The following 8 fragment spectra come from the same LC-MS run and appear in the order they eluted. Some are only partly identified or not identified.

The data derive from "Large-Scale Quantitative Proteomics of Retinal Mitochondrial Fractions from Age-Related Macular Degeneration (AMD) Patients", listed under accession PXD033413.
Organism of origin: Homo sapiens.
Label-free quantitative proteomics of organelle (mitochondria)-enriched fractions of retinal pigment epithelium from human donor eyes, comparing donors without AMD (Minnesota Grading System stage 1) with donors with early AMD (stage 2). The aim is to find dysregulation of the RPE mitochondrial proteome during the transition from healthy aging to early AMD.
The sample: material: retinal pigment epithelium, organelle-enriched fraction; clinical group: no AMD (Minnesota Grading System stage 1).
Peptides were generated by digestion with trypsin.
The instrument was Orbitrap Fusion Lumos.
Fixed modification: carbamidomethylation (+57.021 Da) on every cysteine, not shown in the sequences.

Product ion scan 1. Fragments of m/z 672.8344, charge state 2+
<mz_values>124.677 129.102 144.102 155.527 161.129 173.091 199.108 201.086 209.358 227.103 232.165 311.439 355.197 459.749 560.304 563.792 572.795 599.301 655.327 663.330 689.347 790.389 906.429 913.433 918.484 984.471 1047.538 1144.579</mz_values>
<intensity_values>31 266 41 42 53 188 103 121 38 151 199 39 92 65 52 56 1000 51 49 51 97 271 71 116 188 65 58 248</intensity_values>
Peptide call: unidentified
Observed mass: 1343.654 Da

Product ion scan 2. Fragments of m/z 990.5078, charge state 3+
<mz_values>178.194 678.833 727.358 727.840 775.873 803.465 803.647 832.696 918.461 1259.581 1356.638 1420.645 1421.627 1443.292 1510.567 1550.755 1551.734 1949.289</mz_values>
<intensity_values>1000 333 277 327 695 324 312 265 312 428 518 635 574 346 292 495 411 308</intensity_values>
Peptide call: unidentified
Observed mass: 2968.502 Da

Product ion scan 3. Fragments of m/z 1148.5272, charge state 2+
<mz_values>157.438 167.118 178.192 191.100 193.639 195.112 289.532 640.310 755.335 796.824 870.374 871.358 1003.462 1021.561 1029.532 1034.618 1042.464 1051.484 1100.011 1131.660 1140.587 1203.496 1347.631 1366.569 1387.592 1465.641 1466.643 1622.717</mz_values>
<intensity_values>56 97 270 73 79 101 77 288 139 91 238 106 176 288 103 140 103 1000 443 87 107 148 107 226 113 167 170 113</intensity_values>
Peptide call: PPPPGTQGVVYFADDDNTYSR (fairly confident)
Modifications: none
Molecular formula: C102H146N26O35
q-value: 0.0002
Observed mass: 2295.040 Da
Peptide ends: one end was not made by the enzyme
Interpreted peaks:
y19^2: 1051.48
y20^2: 1100.01
y5: 640.31
y7: 870.37
y11: 1366.57
y12+i: 1466.64
y12: 1465.64
y10: 1203.50
y6: 755.34
y19-18^2: 1042.46
b2: 195.11
a2: 167.12

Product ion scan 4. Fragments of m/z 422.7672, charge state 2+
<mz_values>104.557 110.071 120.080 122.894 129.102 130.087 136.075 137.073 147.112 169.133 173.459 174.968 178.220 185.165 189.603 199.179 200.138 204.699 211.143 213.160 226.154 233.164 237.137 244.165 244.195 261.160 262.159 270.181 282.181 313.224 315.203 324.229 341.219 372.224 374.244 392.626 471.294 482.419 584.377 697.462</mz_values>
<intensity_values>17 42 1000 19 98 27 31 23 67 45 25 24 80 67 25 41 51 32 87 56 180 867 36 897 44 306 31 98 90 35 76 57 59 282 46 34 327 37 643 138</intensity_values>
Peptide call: FLLVGAPK (confident)
Modifications: none
Molecular formula: C42H69N9O9
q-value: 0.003
Observed mass: 843.520 Da
Peptide ends: one end was not made by the enzyme
Interpreted peaks:
imm(F): 120.08
y2: 244.17
a2: 233.16
y6: 584.38
y5: 471.29
b2: 261.16
y4: 372.22
y2-18: 226.15
y7: 697.46
LVG internal: 270.18
y1-18: 129.10
y3: 315.20
LV-28 internal: 185.17
y1: 147.11
LVGA internal: 341.22
LV internal: 213.16
b3: 374.24
y1-17: 130.09

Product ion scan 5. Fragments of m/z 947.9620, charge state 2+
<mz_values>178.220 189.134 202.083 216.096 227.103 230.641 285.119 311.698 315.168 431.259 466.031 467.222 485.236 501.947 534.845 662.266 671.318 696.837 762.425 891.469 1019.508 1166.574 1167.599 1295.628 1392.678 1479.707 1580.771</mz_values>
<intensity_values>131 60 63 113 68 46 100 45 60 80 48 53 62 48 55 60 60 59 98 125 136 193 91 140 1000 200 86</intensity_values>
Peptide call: LSNTSPEFQEMSLLER[+14.0157] (leaning); or LSNTSPEFQEMSLLE[+14.0157]R (doubtful)
Same sequence; the site is what is uncertain.
Observed mass: 1893.909 Da
Interpreted peaks (top candidate):
y11: 1392.68
y12: 1479.71
y9: 1166.57
y10: 1295.63
y8: 1019.51
y7: 891.47
NT internal: 216.10
y6: 762.43
y13: 1580.77
y3: 431.26
PE internal: 227.10
SN internal: 202.08
b5-18: 485.24
b3: 315.17
y1: 189.13
y11^2: 696.84

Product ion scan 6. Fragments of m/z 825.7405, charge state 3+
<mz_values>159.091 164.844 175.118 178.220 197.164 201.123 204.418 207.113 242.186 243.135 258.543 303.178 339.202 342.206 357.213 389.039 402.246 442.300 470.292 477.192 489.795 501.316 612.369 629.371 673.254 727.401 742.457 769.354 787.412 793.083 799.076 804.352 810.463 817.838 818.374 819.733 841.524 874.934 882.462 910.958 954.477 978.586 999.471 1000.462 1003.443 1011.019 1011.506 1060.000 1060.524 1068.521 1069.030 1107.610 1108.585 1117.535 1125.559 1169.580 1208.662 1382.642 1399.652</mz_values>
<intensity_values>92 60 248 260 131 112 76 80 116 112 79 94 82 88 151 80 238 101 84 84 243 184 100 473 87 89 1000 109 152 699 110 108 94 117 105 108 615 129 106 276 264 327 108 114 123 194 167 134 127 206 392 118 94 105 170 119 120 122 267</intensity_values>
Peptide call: KLDLSGLT[+79.9663]DDETEHVLQVVQR (leaning); or KLDLS[+79.9663]GLTDDETEHVLQVVQR (doubtful)
Same sequence; the site is what is uncertain.
Observed mass: 2474.200 Da
Interpreted peaks (top candidate):
y6: 742.46
parent-98^3: 793.08
y7: 841.52
y5: 629.37
y19-98^2+i: 1069.03
y8: 978.59
y16-98^2: 910.96
b13-98: 1399.65
y17-98^2: 954.48
y1: 175.12
y8^2: 489.80
y3: 402.25
y19-98^2: 1068.52
y18-98^2: 1011.02
y4: 501.32
b3: 357.21
y18^2: 1060.00
b16-98^2: 874.93
y10: 1208.66
b11-98: 1169.58
y9: 1107.61
b14^2: 817.84
b2: 242.19
LS internal: 201.12
parent-18^3: 819.73
y15-98^2: 882.46
y19^2: 1117.54
a4: 442.30
b8-98: 810.46
y2: 303.18
b4: 470.29
b3-18: 339.20

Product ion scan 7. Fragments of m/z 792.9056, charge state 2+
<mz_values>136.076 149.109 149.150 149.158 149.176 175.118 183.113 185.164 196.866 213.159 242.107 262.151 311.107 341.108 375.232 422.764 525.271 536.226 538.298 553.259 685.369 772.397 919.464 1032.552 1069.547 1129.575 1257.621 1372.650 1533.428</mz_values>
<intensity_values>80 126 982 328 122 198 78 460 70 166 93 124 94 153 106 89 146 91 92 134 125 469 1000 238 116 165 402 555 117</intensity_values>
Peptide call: LVDQN[-17.0265]IFSFYLSR (leaning)
Observed mass: 1583.797 Da
Interpreted peaks:
y7: 919.46
y11: 1372.65
y6: 772.40
a2: 185.16
y10: 1257.62
y8: 1032.55
y1: 175.12
b2: 213.16
y9: 1129.58
DQN[-17.0265] internal: 341.11
b5: 553.26
y5: 685.37
y2: 262.15
y3: 375.23
y4: 538.30
b5-17: 536.23
imm(Y): 136.08

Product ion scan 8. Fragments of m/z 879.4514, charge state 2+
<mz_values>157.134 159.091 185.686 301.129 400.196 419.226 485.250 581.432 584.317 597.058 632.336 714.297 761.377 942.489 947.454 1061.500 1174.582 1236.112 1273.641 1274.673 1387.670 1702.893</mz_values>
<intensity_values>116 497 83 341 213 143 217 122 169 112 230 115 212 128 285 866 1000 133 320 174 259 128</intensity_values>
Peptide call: AIWNVINWENVTE[+14.0157]R (leaning); or AIWNVINWENVTER[+14.0157] (doubtful)
Same sequence; the site is what is uncertain.
Observed mass: 1756.888 Da
Interpreted peaks (top candidate):
y9: 1174.58
y8: 1061.50
imm(W): 159.09
WN internal: 301.13
y10: 1273.64
y7: 947.45
y5: 632.34
b4: 485.25
WNV internal: 400.20
y6: 761.38
b5: 584.32
y3: 419.23
a2: 157.13